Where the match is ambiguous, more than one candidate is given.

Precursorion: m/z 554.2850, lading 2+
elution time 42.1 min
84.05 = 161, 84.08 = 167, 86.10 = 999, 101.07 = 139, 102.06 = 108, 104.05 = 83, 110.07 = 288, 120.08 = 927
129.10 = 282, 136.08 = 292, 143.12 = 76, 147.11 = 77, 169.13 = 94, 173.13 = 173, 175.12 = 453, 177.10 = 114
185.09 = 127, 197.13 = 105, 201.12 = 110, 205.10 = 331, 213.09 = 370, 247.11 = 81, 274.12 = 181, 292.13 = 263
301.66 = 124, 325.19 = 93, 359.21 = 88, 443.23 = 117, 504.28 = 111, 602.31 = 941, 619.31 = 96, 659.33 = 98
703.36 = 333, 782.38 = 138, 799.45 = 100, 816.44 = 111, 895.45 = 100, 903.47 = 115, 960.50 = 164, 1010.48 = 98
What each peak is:
Imm-Q-NH3	84.05
Imm-L/I	86.10
Imm-Q	101.07
Imm-M	104.05
Imm-F	120.08
internal-SL-CO	173.13
y1	175.12
a2	177.10
internal-SL	201.12
b2	205.10
b3-H2O	274.12
b3	292.13
y5++	301.66
y8-H2O++	443.23
y5	602.31
y6	703.36
y7	816.44
y8	903.47
y9	960.50
Ranking:
- FGSLTPQMAR | 99%
Mods: none
Chemical formula: C48H78N14O14S
Precursor mass error: +1.1 ppm
Share of listed intensity explained: 66%
Cleavages seen: 6 of 9
Protein: Type II/IV secretion system ATPase, TadA family (MXAN_0759, Q1DE98)
Protein positions: 169-178
Neutral mass: 1106.555 Da
Residues the ladder does not order: P6-A9

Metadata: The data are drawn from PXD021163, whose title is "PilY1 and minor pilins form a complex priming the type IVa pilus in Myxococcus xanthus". Sample organism: Myxococcus xanthus DK 1622. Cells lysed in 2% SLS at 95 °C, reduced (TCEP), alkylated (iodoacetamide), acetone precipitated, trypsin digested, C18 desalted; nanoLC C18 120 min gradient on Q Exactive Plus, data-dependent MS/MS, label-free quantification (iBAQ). Conditions of this sample: strain: DK1622 derivative. Enzyme: trypsin.